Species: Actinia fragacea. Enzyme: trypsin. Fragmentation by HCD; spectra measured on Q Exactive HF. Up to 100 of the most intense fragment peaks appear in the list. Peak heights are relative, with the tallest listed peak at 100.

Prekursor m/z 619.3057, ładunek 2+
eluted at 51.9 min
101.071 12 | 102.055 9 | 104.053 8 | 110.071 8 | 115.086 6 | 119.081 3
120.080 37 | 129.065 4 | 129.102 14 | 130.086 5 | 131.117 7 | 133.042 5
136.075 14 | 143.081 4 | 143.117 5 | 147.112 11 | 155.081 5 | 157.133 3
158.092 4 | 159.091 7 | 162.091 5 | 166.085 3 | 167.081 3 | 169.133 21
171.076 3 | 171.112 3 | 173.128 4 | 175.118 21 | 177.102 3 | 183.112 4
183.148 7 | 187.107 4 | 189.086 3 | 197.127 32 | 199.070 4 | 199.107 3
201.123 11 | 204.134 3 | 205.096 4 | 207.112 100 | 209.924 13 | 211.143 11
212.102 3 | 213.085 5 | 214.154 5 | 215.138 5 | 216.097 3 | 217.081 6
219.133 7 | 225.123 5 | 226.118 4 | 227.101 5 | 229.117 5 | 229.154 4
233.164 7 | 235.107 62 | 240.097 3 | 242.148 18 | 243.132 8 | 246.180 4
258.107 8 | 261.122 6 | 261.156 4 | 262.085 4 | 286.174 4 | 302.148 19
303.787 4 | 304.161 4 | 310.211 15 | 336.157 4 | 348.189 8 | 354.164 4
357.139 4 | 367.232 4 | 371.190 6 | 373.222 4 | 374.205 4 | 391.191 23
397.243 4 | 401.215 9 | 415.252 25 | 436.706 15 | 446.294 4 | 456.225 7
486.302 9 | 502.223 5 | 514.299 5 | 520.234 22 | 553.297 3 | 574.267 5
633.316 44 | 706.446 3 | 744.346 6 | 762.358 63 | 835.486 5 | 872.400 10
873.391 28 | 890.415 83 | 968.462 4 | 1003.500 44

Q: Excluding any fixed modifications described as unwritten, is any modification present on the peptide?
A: Negative.

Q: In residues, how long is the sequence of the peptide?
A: A total of 10 residues.

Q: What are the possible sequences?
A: SFIQELESER
Assignment confidence: high, 99%

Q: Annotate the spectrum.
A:
- imm(Q), 101.071
- imm(E), 102.055
- imm(F), 120.080
- y1-NH3, 158.092
- y1, 175.118
- int. ES-CO, 189.086
- int. ES-H2O, 199.070
- a2, 207.112
- int. IQ-CO, 214.154
- int. EL-CO, 215.138
- int. ES, 217.081
- int. EL-H2O, 225.123
- int. FI-CO, 233.164
- b2, 235.107
- int. QE-H2O, 240.097
- int. IQ, 242.148
- int. EL, 243.132
- int. QE, 258.107
- int. FI, 261.156
- y2, 304.161
- b3, 348.189
- int. IQE, 371.190
- y3, 391.191
- y7-H2O²⁺, 436.706
- y4-H2O, 502.223
- y4, 520.234
- y5, 633.316
- y6-H2O, 744.346
- y6, 762.358
- y7-H2O, 872.400
- y7-NH3, 873.391
- y7, 890.415
- y8, 1003.500